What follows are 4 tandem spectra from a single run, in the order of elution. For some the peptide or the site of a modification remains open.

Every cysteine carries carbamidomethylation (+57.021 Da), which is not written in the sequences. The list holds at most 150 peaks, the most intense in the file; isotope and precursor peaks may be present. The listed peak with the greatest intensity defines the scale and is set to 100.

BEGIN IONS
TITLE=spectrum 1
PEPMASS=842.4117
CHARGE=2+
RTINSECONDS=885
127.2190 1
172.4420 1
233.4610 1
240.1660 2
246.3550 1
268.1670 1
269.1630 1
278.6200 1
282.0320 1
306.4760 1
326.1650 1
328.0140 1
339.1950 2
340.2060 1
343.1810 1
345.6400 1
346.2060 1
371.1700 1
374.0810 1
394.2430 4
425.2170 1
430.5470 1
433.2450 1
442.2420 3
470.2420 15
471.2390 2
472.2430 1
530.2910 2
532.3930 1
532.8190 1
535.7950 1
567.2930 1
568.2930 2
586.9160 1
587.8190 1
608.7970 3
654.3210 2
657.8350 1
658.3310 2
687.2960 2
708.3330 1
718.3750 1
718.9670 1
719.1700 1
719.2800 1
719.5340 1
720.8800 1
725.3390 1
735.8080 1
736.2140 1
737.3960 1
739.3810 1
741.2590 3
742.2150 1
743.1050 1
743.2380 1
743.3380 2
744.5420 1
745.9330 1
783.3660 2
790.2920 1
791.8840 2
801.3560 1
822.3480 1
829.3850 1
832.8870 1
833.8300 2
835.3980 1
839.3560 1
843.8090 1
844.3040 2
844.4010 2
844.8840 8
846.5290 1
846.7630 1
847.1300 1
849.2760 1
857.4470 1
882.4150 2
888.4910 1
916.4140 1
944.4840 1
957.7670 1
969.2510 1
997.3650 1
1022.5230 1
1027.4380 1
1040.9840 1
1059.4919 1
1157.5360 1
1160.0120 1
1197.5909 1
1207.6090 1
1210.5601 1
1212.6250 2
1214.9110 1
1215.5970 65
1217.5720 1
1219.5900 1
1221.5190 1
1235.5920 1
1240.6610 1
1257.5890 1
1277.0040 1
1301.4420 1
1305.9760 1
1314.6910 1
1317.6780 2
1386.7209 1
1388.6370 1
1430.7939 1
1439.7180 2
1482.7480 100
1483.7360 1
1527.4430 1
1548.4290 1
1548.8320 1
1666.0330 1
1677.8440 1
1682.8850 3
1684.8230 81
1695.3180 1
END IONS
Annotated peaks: no ion series assigned
Putative IDs: not identified

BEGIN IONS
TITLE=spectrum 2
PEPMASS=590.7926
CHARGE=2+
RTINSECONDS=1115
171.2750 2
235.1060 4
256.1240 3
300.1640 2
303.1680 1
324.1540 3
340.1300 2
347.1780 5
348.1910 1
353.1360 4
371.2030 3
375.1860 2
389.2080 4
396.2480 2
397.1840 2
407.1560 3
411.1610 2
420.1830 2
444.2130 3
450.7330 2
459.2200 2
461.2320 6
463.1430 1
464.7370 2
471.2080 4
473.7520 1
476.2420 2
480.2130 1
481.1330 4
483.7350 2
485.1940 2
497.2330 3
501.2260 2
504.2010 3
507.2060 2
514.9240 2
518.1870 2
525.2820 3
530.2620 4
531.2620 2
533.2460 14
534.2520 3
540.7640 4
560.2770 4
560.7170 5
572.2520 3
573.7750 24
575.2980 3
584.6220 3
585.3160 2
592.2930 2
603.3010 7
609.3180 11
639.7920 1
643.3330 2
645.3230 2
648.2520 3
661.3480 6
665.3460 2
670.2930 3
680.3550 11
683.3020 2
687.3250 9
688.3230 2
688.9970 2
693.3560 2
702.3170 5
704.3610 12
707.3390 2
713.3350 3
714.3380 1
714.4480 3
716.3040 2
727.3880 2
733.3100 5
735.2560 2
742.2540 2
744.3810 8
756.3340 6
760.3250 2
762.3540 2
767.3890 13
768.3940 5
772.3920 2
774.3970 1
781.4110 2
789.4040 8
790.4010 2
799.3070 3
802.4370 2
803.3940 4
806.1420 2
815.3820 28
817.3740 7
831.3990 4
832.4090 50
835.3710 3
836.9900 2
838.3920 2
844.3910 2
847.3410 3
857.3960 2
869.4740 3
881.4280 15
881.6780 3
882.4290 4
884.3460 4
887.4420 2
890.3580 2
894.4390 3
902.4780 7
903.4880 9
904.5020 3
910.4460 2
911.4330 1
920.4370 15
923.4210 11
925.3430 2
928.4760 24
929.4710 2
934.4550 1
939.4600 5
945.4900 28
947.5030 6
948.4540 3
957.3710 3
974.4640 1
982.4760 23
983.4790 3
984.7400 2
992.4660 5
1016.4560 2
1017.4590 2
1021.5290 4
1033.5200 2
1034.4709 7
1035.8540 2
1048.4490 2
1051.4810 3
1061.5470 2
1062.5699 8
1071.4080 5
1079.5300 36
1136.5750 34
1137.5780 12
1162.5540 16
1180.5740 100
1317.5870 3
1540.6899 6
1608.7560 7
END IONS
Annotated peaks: 609.3180: y(5), 680.3550: y(6), 767.3890: y(7), 881.4280: y(8), 982.4760: y(9), 1079.5300: y(10), 501.2260: b(5), 1034.4709: b(10), 1016.4560: b(10)-H2O, 1180.5740: p, 768.3940: y(7) M+1, 882.4290: y(8) M+1, 983.4790: y(9) M+1, 1017.4590: b(10)-H2O M+1
Putative IDs:
1. TPTNSAFDLSK, probability 0.95
Monoisotopic mass: 1179.5772 Da
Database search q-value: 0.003
From protein: histidinol-phosphate transaminase (PDIGIT_LOCUS3532, A0A9W4U6T6)
Stretches of unproven order: F7-S10

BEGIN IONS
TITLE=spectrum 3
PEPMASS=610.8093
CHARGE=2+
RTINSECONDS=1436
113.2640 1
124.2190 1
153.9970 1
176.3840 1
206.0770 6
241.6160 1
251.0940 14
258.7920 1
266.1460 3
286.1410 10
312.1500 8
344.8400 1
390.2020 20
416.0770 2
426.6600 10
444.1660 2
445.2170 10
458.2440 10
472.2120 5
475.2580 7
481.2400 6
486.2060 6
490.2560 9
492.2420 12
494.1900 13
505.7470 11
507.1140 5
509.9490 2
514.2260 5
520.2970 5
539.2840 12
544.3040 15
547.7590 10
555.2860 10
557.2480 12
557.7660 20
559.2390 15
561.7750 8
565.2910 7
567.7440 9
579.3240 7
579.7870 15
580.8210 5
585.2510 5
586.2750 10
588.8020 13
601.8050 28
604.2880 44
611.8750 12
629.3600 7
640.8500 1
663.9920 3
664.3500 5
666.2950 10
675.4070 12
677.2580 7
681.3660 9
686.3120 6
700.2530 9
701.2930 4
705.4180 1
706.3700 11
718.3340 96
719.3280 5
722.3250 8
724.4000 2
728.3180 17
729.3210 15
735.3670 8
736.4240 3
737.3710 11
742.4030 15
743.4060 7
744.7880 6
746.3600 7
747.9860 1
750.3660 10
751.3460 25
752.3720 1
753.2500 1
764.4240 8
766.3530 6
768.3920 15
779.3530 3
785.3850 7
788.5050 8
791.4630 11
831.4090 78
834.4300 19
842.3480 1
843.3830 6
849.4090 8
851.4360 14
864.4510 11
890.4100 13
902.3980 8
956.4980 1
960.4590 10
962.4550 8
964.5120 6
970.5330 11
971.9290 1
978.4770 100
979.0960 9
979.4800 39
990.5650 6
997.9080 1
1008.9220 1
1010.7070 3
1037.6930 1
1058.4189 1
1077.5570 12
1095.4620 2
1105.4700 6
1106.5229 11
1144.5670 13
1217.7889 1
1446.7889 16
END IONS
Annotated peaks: no ion series assigned
Putative IDs: not identified

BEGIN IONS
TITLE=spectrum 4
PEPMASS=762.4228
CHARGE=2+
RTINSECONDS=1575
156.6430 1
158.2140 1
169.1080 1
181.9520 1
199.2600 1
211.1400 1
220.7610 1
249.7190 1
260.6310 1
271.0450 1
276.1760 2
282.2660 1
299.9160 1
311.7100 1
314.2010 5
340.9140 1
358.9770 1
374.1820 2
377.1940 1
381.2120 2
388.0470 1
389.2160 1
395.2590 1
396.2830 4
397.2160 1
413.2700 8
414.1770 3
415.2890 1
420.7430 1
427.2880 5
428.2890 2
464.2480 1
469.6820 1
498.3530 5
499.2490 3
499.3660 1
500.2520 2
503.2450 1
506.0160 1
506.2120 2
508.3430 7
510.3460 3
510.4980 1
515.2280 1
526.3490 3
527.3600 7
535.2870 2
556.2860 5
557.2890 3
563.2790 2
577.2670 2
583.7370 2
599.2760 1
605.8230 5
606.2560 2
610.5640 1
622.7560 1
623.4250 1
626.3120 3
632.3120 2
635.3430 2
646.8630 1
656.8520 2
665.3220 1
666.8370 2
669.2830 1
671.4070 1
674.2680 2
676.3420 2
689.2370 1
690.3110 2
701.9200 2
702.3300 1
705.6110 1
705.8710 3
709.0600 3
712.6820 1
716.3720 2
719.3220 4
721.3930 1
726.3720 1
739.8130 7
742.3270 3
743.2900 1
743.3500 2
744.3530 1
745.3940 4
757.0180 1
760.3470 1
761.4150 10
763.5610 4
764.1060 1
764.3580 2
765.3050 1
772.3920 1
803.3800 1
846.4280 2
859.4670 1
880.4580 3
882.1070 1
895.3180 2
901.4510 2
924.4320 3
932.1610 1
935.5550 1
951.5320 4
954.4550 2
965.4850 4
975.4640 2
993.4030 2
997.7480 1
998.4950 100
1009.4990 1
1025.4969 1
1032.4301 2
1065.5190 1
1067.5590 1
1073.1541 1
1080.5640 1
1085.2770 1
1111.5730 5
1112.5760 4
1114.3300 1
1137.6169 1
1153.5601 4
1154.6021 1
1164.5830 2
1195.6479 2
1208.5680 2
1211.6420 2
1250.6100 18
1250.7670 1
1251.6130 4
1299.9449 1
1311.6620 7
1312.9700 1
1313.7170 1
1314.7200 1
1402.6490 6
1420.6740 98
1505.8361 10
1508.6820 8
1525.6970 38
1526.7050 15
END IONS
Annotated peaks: no ion series assigned
Putative IDs: unidentified

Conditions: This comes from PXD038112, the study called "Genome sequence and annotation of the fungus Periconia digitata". The origin of the sample is Periconia digitata. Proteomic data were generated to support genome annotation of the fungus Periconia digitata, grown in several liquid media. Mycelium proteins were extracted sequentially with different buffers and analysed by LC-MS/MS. Conditions of this sample: strain: Y3 (CNCM I-4278); material: mycelium. For digestion, trypsin was used. Instrument used: timsTOF Pro.